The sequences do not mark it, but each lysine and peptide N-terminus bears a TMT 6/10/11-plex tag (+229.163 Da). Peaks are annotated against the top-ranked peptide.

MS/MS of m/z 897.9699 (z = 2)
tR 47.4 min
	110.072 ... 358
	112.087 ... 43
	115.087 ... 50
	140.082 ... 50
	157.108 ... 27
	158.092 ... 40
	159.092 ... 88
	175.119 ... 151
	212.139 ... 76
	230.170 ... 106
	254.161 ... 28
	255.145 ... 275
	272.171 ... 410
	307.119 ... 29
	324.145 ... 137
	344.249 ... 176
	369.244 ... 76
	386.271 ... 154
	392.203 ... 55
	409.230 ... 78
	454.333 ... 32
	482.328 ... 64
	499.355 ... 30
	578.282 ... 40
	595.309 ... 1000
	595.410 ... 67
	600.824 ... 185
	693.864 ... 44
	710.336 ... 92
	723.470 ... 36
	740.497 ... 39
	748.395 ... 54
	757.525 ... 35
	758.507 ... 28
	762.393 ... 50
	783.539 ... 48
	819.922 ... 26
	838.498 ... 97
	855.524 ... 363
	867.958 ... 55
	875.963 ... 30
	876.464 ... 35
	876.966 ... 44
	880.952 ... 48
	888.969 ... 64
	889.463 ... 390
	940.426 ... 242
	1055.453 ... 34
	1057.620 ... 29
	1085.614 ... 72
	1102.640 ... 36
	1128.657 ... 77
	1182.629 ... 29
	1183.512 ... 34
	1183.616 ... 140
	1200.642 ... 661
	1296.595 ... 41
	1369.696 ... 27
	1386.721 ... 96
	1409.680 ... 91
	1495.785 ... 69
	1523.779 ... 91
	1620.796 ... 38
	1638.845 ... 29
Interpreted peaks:
- 110.072: Imm-H
- 112.087: Imm-R-NH3
- 157.108: y1-H2O
- 158.092: y1-NH3
- 159.092: Imm-W
- 175.119: y1
- 230.170: tag ion
- 254.161: y2-H2O
- 255.145: y2-NH3
- 272.171: y2
- 324.145: int(WH)
- 386.271: b1
- 392.203: y3-NH3
- 409.230: y3
- 482.328: b2-NH3
- 499.355: b2
- 578.282: y4-NH3
- 595.309: y4
- 595.410: b3-NH3
- 600.824: b8²⁺
- 693.864: b9²⁺
- 710.336: y5
- 723.470: b4-NH3
- 740.497: b4
- 762.393: b10²⁺
- 838.498: b5-NH3
- 855.524: b5
- 888.969: precursor-H2O²⁺
- 889.463: precursor-NH3²⁺
- 940.426: y7
- 1055.453: y8
- 1057.620: a7
- 1085.614: b7
- 1182.629: b8-H2O
- 1183.512: y9
- 1183.616: b8-NH3
- 1200.642: b8
- 1296.595: y10
- 1369.696: b9-NH3
- 1386.721: b9
- 1409.680: y11
- 1495.785: a10
- 1523.779: b10
Assignment: RLIQDTEDWHPR (confidence 99%)
Chemical formula: C76[13C]4H124N23[15N]O23
Calculated monoisotopic mass: 1793.9376 Da
Error: -6.9 ppm
Share of listed intensity explained: 85%
Bond coverage: 10 of 11
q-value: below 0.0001
Protein: PDZ and LIM domain 5 (PDLIM5, A0A5F5PHG7)
Residues: 160-171
Organism: Equus caballus
Observed mass: 1793.925 Da
Stretches of unproven order: T6-E7

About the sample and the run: Material from Equus caballus was analysed. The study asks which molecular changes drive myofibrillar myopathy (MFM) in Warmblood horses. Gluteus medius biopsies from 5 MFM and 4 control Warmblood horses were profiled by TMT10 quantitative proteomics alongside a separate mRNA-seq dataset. Sample conditions: strain: Warmblood; material: gluteus medius muscle; mixed groups: myofibrillar myopathy and control horses in one TMT10 set; extract: RIPA buffer protein extract, tryptic peptides. Cleavage enzyme: trypsin. Note that the instrument was Q Exactive HF.